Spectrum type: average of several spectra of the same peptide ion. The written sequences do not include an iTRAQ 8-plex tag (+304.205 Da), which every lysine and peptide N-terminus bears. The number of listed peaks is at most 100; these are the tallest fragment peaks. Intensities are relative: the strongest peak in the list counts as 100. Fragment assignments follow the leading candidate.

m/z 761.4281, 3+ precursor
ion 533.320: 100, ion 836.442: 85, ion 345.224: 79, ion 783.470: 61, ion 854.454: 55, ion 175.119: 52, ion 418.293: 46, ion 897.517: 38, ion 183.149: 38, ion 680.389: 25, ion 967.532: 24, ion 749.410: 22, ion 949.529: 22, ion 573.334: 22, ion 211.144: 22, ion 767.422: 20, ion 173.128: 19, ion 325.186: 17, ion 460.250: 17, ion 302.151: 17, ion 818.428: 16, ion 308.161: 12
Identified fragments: 175.119 [y1] | 183.149 [PI-CO internal] | 211.144 [PI internal] | 325.186 [NPI internal] | 345.224 [y3] | 418.293 [b1] | 460.250 [y4] | 533.320 [b2] | 573.334 [y5] | 680.389 [b3] | 749.410 [b4-H2O] | 767.422 [b4] | 783.470 [y7] | 836.442 [b5-H2O] | 854.454 [b5] | 897.517 [y8] | 949.529 [b6-H2O] | 967.532 [b6]
Candidate peptides:
- IDFSSIFATVNPIIDAVR 99%
PTMs: only the fixed ones | Elemental formula: C98[13C]7H168N25[15N]O30 | Theoretical neutral mass: 2281.2625 Da | Share of listed intensity explained: 92% | Organism: Arabidopsis thaliana | Residues the ladder does not order: F7-V10, P12-I13, A16-V17

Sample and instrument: The sample comes from Arabidopsis thaliana. Peptide fragmentation: HCD.